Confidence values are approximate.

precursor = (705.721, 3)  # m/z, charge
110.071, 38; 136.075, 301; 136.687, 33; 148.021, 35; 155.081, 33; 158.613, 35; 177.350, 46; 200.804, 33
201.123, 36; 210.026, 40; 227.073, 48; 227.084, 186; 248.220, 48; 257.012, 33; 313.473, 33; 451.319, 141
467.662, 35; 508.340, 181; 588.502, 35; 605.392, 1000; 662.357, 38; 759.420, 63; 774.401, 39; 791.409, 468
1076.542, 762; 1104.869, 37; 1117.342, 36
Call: [TMTpro]-IEEDLGDIASYPGK[TMTpro]
Confidence: 90%
Molecular formula: C82[13C]14H153N17[15N]4O31
Matched intensity: 76%
Bond coverage: 5 of 13
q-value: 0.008
Observed mass: 2114.141 Da
Order not shown by the fragments: I1-D4, L5-D7, I8-Y11
Annotated peaks: Imm-Y 136.075; int(PG) 155.081; y1 451.319; y2 508.340; y3 605.392; b4 791.409; b7 1076.542

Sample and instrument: Enzymatic digestion was performed using trypsin. MS/MS acquired on Orbitrap Exploris 480. Fragments with a clear isotope pattern were recalculated as singly charged ions.